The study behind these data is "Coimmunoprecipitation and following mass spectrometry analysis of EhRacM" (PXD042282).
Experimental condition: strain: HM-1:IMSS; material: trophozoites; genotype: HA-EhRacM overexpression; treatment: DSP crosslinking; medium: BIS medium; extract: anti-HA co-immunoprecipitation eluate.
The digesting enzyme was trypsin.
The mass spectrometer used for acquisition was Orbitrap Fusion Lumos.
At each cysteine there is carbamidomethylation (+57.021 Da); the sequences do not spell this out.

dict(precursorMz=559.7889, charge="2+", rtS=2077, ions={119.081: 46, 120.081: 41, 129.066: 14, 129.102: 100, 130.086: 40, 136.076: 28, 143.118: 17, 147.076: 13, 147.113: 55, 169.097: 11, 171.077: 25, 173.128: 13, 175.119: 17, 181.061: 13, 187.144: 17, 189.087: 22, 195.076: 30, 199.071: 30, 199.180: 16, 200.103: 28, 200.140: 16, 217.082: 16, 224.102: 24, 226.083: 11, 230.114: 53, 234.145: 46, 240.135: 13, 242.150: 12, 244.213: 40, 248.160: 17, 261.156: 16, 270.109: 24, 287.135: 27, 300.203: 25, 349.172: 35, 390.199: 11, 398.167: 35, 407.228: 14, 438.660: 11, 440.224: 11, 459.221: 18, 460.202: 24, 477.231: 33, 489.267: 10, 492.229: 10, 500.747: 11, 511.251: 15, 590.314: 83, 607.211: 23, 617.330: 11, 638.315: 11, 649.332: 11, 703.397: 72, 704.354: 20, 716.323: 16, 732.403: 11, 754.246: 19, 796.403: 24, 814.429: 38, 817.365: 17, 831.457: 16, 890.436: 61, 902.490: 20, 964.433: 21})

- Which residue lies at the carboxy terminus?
  Lysine, K.

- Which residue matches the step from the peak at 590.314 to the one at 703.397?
  Observed difference: 113.083. Matching residue: leucine or isoleucine (L/I). Residue mass: 113.084.

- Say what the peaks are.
  - 147.113: y1 +K
- 234.145: y2 +S
- 349.172: y3 +D
- 477.231: y4 +Q
- 590.314: y5 +L
- 703.397: y6 +L
- 831.457: y7 +Q
- 902.490: y8 +A
- 217.082: b2 +ES
- 129.102: y1-H2O
- 130.086: y1-NH3
- 459.221: y4-H2O
- 460.202: y4-NH3
- 814.429: y7-NH3
- 407.228: y7-H2O²⁺
- 199.071: b2-H2O
- 270.109: b3-H2O
- 398.167: b4-H2O
- 511.251: b5-H2O
- 189.087: a2
- 287.135: SAQ internal

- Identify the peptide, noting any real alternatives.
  {"ESAQLLQDSK": "99%"}

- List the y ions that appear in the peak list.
  y1, y2, y3, y4, y5, y6, y7 and y8.

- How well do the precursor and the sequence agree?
  Expected m/z 559.7880; deviation +1.5 ppm.

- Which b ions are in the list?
  b2.